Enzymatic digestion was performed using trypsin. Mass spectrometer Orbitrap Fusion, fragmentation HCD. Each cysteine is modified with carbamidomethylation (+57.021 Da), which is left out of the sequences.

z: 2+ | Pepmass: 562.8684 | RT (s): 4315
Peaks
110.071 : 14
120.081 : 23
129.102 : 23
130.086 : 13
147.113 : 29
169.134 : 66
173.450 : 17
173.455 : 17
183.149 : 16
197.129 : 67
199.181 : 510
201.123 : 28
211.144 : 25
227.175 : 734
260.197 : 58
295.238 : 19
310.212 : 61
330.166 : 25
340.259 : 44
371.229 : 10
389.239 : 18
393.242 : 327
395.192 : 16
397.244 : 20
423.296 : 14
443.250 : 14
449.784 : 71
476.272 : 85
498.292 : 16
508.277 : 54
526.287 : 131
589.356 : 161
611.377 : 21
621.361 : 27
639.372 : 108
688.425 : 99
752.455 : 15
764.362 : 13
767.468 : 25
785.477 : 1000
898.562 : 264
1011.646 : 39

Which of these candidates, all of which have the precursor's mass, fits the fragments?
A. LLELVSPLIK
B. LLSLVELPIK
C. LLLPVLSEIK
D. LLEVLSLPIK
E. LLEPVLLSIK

(C)
Matched fragment ions of the b and y series: 7 for A, 6 for B, 13 for C, 6 for D and 6 for E.

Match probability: 99%
Matched peaks: 785.477 y7 | 227.175 b2 | 199.181 a2 | 393.242 y7(2+) | 898.562 y8 | 589.356 y5 | 526.287 internal PVLSE | 639.372 internal PVLSEI | 688.425 y6 | 476.272 y4 | 449.784 y8(2+) | 197.129 internal PV | 169.134 internal PV-CO | 310.212 internal LPV | 260.197 y2 | 340.259 b3 | 1011.646 y9 | 147.113 y1 | 201.123 internal LS | 767.468 y7-H2O | 330.166 internal LSE | 211.144 internal LP | 129.102 y1-H2O | 397.244 internal PVLS | 389.239 y3 | 183.149 internal LP-CO | 423.296 internal LLPV | 443.250 internal LSEI | 130.086 y1-NH3 | 371.229 y3-H2O